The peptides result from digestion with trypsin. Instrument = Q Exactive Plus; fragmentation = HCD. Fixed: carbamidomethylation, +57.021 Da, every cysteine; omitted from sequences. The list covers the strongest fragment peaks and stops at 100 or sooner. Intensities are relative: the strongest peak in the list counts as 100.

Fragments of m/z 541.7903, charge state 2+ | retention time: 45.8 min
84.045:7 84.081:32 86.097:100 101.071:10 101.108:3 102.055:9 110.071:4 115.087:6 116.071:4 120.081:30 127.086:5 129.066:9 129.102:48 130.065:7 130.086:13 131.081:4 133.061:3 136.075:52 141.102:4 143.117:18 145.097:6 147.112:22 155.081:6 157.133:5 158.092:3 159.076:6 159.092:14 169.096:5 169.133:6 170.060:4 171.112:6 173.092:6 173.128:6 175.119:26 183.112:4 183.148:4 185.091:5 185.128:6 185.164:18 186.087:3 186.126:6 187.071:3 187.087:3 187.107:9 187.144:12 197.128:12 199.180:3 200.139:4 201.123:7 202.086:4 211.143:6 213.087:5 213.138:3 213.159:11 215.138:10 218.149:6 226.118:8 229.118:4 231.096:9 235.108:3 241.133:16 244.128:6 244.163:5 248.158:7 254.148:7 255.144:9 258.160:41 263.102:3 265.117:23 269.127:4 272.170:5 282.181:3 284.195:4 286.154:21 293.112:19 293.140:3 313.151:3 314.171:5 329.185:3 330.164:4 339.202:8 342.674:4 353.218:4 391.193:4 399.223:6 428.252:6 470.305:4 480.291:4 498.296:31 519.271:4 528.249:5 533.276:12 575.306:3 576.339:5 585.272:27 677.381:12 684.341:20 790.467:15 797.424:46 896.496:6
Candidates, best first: {"WVLVGHSER": "99%"}
Calculated monoisotopic mass: 1081.5669 Da; Share of listed intensity explained: 33%; Bond coverage: 7 of 8; Measured neutral mass: 1081.566 Da; Residues the ladder does not order: S7-E8
Identified fragments: imm E-H2O (84.045), imm L/I (86.097), imm E (102.055), imm H (110.071), y1-NH3 (158.092), imm W (159.092), y1 (175.119), a2 (258.160), b2 (286.154), y5(2+) (293.140), y6(2+) (342.674), y3 (391.193), y4 (528.249), precursor-NH3(2+) (533.276), y5 (585.272), y6 (684.341), y7 (797.424), y8 (896.496)